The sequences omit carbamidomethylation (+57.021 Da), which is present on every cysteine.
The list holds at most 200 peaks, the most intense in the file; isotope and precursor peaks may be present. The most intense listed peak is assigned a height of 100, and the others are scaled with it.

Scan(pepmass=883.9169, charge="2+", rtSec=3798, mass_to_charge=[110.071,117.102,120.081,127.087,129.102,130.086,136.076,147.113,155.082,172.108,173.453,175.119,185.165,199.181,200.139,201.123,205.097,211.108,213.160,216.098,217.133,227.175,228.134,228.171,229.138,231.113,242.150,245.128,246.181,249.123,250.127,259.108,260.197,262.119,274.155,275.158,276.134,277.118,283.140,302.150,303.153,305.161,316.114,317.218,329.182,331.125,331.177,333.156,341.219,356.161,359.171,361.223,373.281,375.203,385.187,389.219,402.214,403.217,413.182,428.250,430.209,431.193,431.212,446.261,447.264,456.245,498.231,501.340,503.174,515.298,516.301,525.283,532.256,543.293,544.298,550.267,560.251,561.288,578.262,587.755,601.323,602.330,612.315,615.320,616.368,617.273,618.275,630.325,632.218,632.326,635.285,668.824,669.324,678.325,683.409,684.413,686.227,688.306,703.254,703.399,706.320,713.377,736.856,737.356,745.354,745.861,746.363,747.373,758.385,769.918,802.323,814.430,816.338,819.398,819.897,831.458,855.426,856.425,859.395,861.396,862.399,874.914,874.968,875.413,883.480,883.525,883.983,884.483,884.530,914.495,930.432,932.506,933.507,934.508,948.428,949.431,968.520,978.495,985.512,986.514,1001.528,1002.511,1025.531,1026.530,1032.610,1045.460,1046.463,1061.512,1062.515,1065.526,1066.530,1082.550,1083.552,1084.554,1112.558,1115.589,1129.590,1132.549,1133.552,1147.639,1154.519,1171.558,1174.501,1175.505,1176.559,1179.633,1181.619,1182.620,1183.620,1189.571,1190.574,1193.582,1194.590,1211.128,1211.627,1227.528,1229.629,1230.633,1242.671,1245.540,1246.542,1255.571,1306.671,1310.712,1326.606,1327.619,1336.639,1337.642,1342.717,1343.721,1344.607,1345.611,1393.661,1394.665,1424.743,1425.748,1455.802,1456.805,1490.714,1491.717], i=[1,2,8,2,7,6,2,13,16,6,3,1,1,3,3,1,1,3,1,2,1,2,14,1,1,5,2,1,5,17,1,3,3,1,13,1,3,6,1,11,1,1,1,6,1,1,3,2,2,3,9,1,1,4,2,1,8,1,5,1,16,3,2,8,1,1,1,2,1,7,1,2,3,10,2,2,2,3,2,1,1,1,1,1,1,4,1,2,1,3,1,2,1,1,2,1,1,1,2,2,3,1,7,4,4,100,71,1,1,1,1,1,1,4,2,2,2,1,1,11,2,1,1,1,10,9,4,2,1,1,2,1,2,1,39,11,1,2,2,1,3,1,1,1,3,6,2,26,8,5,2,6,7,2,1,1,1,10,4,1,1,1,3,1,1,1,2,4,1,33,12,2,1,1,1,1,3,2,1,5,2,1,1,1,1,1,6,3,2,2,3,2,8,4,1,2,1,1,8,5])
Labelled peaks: 147.11 = y1, 246.18 = y2, 317.22 = y3, 446.26 = y4, 561.29 = y5, 632.33 = y6, 861.40 = y8, 948.43 = y9, 1061.51 = y10, 1132.55 = y11, 1189.57 = y12, 1336.64 = y13, 668.82 = y13^2, 1393.66 = y14, 1490.71 = y15, 745.86 = y15^2, 277.12 = b2, 431.19 = b4, 578.26 = b5, 635.29 = b6, 706.32 = b7, 819.40 = b8, 129.10 = y1-H2O, 130.09 = y1-NH3, 228.17 = y2-H2O, 428.25 = y4-H2O, 1171.56 = y12-H2O, 736.86 = y15-H2O^2, 259.11 = b2-H2O, 356.16 = b3-H2O, 413.18 = b4-H2O, 560.25 = b5-H2O, 617.27 = b6-H2O, 688.31 = b7-H2O, 249.12 = a2, 550.27 = a5, 678.33 = a7, 874.91 = parent-H2O^2, 127.09 = internal-PG-CO, 155.08 = internal-PG, 201.12 = internal-LS, 205.10 = internal-GF, 217.13 = internal-FP-CO, 242.15 = internal-GAL, 245.13 = internal-FP, 262.12 = internal-GFG, 276.13 = internal-FGA, 302.15 = internal-FPG, 316.11 = internal-ADE, 329.18 = internal-GALS, 333.16 = internal-GFGA, 359.17 = internal-PGFG, 389.22 = internal-FGAL, 430.21 = internal-PGFGA, 543.29 = internal-PGFGAL, 120.08 = imm. F, 250.13 = a2+i, 303.15 = internal-FPG+i, 431.21 = internal-PGFGA+i, 447.26 = y4+i, 544.30 = internal-PGFGAL+i, 618.28 = b6-H2O+i, 669.32 = y13^2+i, 737.36 = y15-H2O^2+i, 746.36 = y15^2+i, 862.40 = y8+i, 875.41 = parent-H2O^2+i, 949.43 = y9+i, 1062.52 = y10+i, 1133.55 = y11+i, 1190.57 = y12+i, 1337.64 = y13+i, 1394.67 = y14+i, 1491.72 = y15+i
Ranking:
1) EFPGFGALSDNADEAVK (99%)
Modified residues: none
Elemental formula: C78H115N19O28
Calculated monoisotopic mass: 1765.8159 Da
Mass error: +1.9 ppm
Share of listed intensity explained: 67%
Bond coverage: 14 of 16
Protein match: NADH-quinone oxidoreductase subunit I (nuoI, A0AA86DYA8)
Position in protein: 182-198
Organism: Sulfurospirillum multivorans
Precursor neutral mass: 1765.819 Da
Order taken from the database: E1-F2, D10-N11

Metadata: Species listed for the study: Sulfurospirillum multivorans and Sulfurospirillum cavolei NBRC 109482. For digestion, trypsin was used. Instrument: Orbitrap Fusion; fragmentation: HCD.